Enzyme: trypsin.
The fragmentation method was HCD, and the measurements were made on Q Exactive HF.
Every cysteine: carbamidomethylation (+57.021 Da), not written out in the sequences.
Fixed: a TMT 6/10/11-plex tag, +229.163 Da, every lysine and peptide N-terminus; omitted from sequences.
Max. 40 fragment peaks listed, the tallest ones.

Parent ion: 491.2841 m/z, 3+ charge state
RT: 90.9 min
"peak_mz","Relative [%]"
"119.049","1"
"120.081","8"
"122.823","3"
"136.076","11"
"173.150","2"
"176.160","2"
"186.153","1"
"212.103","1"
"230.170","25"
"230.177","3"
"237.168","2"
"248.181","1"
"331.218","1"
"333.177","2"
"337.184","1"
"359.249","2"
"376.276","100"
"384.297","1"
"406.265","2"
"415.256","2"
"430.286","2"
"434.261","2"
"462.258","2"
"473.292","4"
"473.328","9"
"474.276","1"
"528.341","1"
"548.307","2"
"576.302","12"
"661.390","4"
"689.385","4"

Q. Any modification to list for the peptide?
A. No.

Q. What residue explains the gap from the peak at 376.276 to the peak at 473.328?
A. Observed 97.052, residue mass 97.053, matched to proline (P).

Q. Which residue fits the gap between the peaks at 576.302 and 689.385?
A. The separation is 113.083, consistent with leucine or isoleucine (L/I) at residue mass 113.084.

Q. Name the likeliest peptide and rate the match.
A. TMNIYFPK (99%)

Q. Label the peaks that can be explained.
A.
ion	m/z
y1	376.276
y2	473.328
y2(2+)	237.168
b1	331.218
b2	462.258
b3	576.302
b4	689.385
y1-NH3	359.249
a2	434.261
a3	548.307
a4	661.390
imm(F)	120.081
imm(Y)	136.076
cleaved tag	230.170

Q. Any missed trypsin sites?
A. Count: 0.